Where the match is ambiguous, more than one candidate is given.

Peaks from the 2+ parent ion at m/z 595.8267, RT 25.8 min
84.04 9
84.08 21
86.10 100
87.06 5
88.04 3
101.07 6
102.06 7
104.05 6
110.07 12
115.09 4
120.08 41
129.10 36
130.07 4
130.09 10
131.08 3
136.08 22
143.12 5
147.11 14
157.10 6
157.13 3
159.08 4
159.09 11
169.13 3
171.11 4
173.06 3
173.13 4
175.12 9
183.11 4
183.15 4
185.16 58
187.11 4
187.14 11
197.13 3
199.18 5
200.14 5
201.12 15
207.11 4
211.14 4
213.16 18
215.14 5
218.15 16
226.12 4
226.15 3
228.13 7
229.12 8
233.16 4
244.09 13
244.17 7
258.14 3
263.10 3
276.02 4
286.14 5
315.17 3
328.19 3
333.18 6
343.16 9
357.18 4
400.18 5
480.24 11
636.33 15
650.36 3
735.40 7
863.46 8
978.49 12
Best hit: VLDGAVGVFDAK - very strong
Modifications: none
Chemical formula: C54H87N13O17
Theoretical neutral mass: 1189.6343 Da
Precursor error: +3.8 ppm
Source protein: Elongation factor G (fusA, A0AAI9K5W8)
Location: 111-122
Neutral mass: 1189.639 Da
Explained peaks: 147.11 [y1]; 218.15 [y2]; 333.18 [y3]; 480.24 [y4]; 636.33 [y6]; 735.40 [y7]; 863.46 [y9]; 978.49 [y10]; 213.16 [b2]; 328.19 [b3]; 129.10 [y1-H2O]; 130.09 [y1-NH3]; 200.14 [y2-H2O]; 201.12 [y2-NH3]; 315.17 [y3-H2O]; 185.16 [a2]; 143.12 [int. AV-CO]; 157.10 [int. VG]; 171.11 [int. AV]; 173.06 [int. DG]; 228.13 [int. GAV]; 229.12 [int. LD]; 244.09 [int. DGA]; 263.10 [int. FD]; 286.14 [int. LDG]; 343.16 [int. DGAV]; 357.18 [int. LDGA]; 84.08 [Imm-K-NH3]; 86.10 [Imm-L/I]; 88.04 [Imm-D]; 120.08 [Imm-F]

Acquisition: Digestion: trypsin. MS/MS on Q Exactive, fragmentation by HCD.